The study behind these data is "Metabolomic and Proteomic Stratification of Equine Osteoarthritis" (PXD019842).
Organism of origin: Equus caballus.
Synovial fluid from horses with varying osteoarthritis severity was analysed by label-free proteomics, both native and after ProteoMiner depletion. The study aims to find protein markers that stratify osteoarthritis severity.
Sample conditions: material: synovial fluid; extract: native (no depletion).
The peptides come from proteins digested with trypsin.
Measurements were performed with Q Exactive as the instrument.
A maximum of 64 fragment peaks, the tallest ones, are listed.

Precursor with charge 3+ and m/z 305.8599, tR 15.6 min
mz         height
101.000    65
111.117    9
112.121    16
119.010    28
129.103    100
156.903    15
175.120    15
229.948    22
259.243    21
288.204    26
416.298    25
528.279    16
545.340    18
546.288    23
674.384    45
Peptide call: KLEEKIR - 45% or KLEEKLR - 45% or KLKELER - 10%
Peak identities (top candidate): 175.120 y(1), 288.204 y(2), 416.298 y(3), 545.340 y(4), 674.384 y(5)